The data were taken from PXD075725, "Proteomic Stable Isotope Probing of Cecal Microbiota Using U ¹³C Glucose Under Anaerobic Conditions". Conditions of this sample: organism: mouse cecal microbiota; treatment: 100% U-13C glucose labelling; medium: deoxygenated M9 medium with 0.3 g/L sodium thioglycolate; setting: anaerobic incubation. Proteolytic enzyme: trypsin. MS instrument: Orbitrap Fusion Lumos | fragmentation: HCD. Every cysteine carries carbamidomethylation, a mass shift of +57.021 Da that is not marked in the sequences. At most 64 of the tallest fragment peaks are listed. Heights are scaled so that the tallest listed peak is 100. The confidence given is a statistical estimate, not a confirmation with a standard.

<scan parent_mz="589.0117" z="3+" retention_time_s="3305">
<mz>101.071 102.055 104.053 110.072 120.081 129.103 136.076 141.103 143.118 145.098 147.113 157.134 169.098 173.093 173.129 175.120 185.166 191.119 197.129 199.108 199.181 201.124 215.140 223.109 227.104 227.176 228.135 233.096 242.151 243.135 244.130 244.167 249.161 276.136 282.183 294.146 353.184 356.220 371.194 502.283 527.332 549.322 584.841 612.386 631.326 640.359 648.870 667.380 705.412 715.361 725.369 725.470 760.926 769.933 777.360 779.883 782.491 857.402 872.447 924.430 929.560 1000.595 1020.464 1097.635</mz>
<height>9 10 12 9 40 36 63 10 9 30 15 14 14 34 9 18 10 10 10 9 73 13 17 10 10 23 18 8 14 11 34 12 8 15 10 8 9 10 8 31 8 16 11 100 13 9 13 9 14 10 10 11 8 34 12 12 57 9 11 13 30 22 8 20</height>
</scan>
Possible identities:
1) LIEIQAPEVILRNEK (prob. 99%)
Mods: none
Molecular formula: C79H137N21O24
Precursor error: -0.7 ppm
Matched intensity: 27%
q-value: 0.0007
Ions assigned: 101.071 immonium Q; 102.055 immonium E; 129.103 y1-H2O; 147.113 y1; 199.181 a2; 227.176 b2; 353.184 int EIQ-H2O; 356.220 b3; 371.194 int EIQ; 549.322 y9^2; 584.841 y10^2; 640.359 y11-NH3^2; 648.870 y11^2; 705.412 y12^2; 760.926 y13-H2O^2; 769.933 y13^2; 1097.635 y9